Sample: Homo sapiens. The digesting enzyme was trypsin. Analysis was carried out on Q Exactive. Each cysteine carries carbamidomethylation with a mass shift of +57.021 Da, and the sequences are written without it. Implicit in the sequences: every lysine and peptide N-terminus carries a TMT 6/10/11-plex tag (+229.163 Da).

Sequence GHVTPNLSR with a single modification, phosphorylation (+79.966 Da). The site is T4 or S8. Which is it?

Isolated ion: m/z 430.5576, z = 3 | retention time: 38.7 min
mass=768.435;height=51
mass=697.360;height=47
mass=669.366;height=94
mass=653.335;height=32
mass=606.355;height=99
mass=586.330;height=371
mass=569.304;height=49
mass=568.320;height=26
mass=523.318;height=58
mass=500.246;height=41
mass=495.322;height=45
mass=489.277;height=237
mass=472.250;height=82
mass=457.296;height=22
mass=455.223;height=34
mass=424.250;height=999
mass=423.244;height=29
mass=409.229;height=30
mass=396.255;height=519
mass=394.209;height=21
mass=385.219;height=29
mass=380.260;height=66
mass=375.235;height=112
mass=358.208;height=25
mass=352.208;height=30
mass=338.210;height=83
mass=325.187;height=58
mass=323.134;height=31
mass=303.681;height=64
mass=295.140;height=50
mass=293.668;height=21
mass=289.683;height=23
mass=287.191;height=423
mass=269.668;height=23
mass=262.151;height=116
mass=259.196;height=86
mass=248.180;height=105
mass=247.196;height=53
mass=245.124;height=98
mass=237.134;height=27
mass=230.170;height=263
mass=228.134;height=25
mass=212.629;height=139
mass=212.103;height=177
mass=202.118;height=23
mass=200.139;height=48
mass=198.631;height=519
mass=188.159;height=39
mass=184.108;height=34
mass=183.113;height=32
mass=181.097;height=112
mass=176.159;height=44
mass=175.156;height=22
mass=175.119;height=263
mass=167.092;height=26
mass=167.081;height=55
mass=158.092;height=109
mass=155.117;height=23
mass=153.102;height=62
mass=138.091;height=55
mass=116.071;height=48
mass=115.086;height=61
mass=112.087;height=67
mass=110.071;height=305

y2 at 262.151, y4 at 489.277 and y5 at 586.330: consistent with T4, not with S8. So it is T4: GHVT[Phospho]PNLSR.

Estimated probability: 99%
Identified fragments: Imm-H (110.071), Imm-R-NH3 (112.087), y1-NH3 (158.092), y1 (175.119), int(PN-CO) (184.108), int(NL-CO) (200.139), int(PN) (212.103), b2++ (212.629), int(NL) (228.134), cleaved tag (230.170), int(HV) (237.134), y2-NH3 (245.124), a1 (259.196), y2 (262.151), b1 (287.191), y5++ (293.668), b4-H3PO4++ (303.681), int(PNL) (325.187), b5-H3PO4++ (352.208), y3-NH3 (358.208), y3 (375.235), a2 (396.255), b6-H3PO4++ (409.229), b2 (424.250), y4-NH3 (472.250), y4 (489.277), a3 (495.322), b3 (523.318), y5-H2O (568.320), y5-NH3 (569.304), y5 (586.330), b4-H3PO4 (606.355), y6-H3PO4 (669.366), y7-H3PO4 (768.435)